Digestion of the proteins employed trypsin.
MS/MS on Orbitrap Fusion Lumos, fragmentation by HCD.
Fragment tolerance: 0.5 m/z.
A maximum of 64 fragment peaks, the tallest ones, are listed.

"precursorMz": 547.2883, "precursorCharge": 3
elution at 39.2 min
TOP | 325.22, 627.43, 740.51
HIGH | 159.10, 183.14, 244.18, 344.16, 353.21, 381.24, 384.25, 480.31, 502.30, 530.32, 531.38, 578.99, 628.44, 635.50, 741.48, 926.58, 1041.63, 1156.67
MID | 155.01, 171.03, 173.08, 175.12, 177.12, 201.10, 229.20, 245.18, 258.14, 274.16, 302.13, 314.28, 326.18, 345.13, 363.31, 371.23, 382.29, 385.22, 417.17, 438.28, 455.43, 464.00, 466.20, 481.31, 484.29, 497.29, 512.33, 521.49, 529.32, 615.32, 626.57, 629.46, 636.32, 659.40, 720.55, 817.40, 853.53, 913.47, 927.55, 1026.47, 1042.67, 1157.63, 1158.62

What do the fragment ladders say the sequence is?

The precursor, m/z 547.2883 with charge state 3+, has neutral mass 1638.843 Da.

y series, reading in from the C-terminus, initial value water plus a proton (19.018):
y2 244.18: +225.16 = possibly K/Q + P
y3 381.24: +137.06 = H
y4 480.31: +99.07 = V
y5 627.43: +147.12 = F
y6 740.51: +113.08 = L/I
y7 926.58: +186.07 = W
y8 1041.63: +115.05 = D
y9 1156.67: +115.04 = D
From the last y ion to the intact peptide (MH+): 483.18 = a gap, left open

b series | from N-terminus | start H+ (1.007):
b2 201.10: +200.09 = possibly A + E, or C + P, or L/I + S, or T + V
b3 258.14: +57.04 = G
b4 371.23: +113.09 = L/I
b5 484.29: +113.06 = L/I

That gives [gap 200.09]GLLDDWLFVH[gap 225.16]; these steps do not settle the rest. I and L are not distinguished.

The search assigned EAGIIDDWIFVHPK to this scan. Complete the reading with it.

200.09 = EA (calculated 200.080)
225.16 = PK (calculated 225.148)
Calculated mass 1638.841 Da; observed 1638.843 Da.

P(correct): 99%
Peaks accounted for: 244.18 (y2) | 381.24 (y3) | 480.31 (y4) | 627.43 (y5) | 314.28 (y5^2) | 740.51 (y6) | 926.58 (y7) | 464.00 (y7^2) | 1041.63 (y8) | 521.49 (y8^2) | 1156.67 (y9) | 578.99 (y9^2) | 635.50 (y10^2) | 720.55 (y12^2) | 201.10 (b2) | 258.14 (b3) | 371.23 (b4) | 484.29 (b5) | 363.31 (y3-18) | 512.33 (y8-18^2) | 626.57 (y10-18^2) | 183.14 (b2-18) | 353.21 (b4-18) | 173.08 (a2) | 159.10 (imm. W) | 382.29 (y3 iso1) | 481.31 (y4 iso1) | 628.44 (y5 iso1) | 741.48 (y6 iso1) | 927.55 (y7 iso1) | 1042.67 (y8 iso1) | 1157.63 (y9 iso1)